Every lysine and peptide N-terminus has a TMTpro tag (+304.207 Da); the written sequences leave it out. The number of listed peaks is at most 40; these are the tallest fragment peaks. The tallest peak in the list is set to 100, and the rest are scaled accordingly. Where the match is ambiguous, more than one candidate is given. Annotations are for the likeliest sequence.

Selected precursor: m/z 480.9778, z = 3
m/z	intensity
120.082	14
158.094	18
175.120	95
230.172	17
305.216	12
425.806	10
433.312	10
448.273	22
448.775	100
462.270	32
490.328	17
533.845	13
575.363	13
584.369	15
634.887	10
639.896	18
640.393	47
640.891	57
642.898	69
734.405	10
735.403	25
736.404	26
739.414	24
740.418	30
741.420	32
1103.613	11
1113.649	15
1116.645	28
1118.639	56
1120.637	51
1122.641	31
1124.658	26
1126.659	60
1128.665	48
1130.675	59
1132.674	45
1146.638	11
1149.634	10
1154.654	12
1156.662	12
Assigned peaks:
175.120,y1
462.270,y4
158.094,y1-NH3
490.328,b3²⁺
584.369,b5²⁺
533.845,b4²⁺
575.363,b5-H2O²⁺
305.216,intact tag
425.806,b2²⁺
Suggested sequence: LKESTVR
ID confidence: secure
Formula: C51[13C]14H115N13[15N]4O18; Explained intensity: 19%; Cleavages seen: 5 of 6; Protein: Sorting nexin-3 (Snx3, O70492); Location: 62-68; Precursor neutral mass: 1439.912 Da; Order not shown by the fragments: L1-K2

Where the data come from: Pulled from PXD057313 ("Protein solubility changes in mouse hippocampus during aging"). Source species: Mus musculus. Experimental condition: run type: fraction series; material: hippocampus; fraction: 8. The digesting enzyme was trypsin. The instrument in this experiment was Orbitrap Exploris 480; ions were fragmented by HCD.